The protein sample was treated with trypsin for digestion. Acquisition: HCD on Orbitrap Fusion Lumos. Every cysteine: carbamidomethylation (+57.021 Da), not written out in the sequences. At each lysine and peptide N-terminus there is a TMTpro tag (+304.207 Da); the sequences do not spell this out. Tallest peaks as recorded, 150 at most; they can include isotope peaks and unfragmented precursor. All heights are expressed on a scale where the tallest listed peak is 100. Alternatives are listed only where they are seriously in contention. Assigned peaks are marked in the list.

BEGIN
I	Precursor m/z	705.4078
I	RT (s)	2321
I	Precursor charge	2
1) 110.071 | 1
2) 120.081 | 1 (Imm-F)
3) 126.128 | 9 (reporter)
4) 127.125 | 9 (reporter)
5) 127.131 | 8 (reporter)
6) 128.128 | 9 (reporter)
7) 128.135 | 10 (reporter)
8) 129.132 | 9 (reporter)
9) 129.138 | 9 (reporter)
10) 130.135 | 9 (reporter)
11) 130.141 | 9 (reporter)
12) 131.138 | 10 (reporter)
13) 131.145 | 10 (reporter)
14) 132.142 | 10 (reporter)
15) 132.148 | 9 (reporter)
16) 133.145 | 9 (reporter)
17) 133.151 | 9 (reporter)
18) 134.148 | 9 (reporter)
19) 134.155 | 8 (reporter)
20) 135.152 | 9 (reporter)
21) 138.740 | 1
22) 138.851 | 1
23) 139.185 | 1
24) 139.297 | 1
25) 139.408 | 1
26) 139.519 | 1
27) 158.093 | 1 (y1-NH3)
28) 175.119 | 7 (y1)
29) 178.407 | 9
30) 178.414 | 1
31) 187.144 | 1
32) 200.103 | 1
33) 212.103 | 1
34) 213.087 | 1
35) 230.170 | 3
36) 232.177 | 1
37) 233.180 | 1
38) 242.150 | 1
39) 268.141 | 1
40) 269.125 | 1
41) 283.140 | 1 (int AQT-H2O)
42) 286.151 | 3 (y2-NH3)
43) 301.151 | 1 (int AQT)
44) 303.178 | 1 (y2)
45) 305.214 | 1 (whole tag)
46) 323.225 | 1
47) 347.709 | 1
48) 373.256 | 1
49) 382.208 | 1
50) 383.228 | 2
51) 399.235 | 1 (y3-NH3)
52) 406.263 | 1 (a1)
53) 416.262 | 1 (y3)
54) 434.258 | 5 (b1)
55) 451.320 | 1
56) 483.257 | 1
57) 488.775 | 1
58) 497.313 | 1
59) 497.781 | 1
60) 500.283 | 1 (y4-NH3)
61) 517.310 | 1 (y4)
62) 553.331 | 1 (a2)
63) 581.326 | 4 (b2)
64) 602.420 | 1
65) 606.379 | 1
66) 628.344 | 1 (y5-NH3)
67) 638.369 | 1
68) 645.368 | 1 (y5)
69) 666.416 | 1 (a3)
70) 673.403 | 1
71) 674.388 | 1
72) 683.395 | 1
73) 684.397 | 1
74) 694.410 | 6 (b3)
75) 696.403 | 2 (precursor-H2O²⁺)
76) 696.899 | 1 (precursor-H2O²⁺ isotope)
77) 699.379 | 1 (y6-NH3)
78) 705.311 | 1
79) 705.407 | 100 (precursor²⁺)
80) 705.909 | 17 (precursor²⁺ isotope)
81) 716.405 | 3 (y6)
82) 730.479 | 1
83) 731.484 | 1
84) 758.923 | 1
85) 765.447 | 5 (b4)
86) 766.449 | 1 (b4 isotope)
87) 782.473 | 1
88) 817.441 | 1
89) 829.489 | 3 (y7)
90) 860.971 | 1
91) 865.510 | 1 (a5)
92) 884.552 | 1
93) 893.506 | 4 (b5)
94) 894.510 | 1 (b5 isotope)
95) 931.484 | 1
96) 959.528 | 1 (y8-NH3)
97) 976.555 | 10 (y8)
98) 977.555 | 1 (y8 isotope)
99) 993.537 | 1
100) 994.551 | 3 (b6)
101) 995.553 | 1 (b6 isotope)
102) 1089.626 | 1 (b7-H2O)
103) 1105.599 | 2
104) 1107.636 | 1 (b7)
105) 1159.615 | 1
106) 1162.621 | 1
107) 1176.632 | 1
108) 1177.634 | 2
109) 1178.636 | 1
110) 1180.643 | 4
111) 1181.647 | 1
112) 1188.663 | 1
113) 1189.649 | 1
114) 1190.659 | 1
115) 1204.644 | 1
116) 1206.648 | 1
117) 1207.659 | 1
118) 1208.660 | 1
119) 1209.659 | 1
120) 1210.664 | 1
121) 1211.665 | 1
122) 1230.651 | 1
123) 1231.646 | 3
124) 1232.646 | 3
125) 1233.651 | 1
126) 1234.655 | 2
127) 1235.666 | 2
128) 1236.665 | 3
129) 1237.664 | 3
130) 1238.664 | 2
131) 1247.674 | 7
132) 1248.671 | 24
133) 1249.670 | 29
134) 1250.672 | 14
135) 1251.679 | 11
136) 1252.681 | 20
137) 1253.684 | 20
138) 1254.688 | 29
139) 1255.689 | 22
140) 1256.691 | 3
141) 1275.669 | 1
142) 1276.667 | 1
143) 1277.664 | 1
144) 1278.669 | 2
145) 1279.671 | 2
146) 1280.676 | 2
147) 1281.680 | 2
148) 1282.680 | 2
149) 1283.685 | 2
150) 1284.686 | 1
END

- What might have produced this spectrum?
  {"EFLAQTLQR": 0.99}

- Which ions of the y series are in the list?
  y1, y2, y3, y4, y5, y6, y7 and y8.

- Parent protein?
  Leukotriene A-4 hydrolase (LTA4H, P09960), residues 502 to 510.